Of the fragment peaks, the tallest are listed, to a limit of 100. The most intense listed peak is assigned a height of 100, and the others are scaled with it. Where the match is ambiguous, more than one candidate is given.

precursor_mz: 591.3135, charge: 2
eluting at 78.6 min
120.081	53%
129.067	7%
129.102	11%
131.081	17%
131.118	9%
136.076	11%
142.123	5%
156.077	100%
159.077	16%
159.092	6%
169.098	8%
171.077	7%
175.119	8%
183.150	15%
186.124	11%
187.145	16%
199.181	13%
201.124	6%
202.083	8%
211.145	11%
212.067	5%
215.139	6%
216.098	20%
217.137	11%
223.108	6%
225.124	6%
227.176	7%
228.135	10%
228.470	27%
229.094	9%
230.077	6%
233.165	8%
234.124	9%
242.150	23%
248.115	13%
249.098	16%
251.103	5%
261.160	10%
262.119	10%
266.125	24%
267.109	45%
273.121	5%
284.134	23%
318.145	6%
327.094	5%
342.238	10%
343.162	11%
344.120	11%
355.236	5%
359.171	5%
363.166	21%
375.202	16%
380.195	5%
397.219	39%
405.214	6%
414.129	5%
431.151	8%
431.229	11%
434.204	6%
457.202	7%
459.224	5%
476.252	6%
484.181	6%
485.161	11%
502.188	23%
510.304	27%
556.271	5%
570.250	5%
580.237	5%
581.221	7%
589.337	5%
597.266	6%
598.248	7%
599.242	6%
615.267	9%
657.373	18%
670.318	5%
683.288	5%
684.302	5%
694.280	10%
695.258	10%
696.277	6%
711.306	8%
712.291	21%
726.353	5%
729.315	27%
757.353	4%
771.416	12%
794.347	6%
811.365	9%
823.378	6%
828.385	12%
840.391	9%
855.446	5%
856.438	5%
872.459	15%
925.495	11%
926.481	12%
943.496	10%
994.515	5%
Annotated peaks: 342.238 y3 +PLL, 242.150 b2 +LQ, 405.214 b3 +Y, 726.353 b6 +YSA, 840.391 b7 +N, 227.176 y2-H2O, 225.124 b2-NH3, 136.076 imm(Y)
Plausible peptides:
#1 LQYYSANPLL	90%
Mods: none; Formula: C56H84N12O16; Precursor error: -0.3 ppm; Share of listed intensity explained: 6%; Bonds covered: 4 of 9; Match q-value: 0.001; Protein match: Homeobox protein Hox-A11 (HOXA11, P31270); Measured neutral mass: 1180.612 Da; Residues whose order the peaks leave open: L1-Q2, Y4-A6, P8-L10
Probably mixed in: ASNNDLNVATNFLLQH (3+), giving 156.077 y1, 159.077 b2, 273.121 b3, 284.134 y2, 397.219 y3, 502.188 b5, 510.304 y4, 657.373 y5, 729.315 b7, 771.416 y6, 828.385 b8, 872.459 y7, 943.496 y8

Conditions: Organism(s): Homo sapiens. Conditions of this sample: strain: HEK-293T; material: nuclear extract; extract: mNeonGreen-Trap immunoprecipitation. Protein cleavage by trypsin. Instrument: Orbitrap Exploris 480 (fragmentation by HCD).